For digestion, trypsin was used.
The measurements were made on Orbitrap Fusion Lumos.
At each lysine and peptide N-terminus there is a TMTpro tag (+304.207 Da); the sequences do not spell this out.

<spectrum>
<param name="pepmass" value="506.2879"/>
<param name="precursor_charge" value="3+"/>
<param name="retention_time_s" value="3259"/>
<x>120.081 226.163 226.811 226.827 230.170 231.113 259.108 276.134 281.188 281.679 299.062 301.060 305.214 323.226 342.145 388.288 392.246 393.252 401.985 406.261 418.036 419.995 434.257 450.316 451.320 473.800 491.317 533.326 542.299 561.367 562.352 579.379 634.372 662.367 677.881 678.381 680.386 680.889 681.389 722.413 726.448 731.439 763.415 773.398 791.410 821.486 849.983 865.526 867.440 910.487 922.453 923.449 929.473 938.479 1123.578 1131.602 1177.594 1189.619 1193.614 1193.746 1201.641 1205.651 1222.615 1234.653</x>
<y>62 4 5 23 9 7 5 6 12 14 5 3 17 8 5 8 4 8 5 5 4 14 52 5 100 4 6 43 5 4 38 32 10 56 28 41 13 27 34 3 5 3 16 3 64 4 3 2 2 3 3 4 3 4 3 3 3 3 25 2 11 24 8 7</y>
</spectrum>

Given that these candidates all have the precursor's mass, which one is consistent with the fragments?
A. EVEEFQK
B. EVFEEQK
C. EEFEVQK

A = EVEEFQK. The b and y ions that match come to 10 for A, 8 for B and 6 for C.

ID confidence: 99%
Explained peaks: 451.320: y1; 791.410: b4; 120.081: immonium F; 662.367: b3; 434.257: b1; 533.326: b2; 562.352: y2-NH3; 579.379: y2; 305.214: whole tag; 763.415: a4; 281.679: y2-NH3++; 634.372: a3; 276.134: internal-FQ; 726.448: y3; 542.299: y6++; 406.261: a1; 938.479: b5; 226.163: y1++; 561.367: y2-H2O; 773.398: b4-H2O; 910.487: a5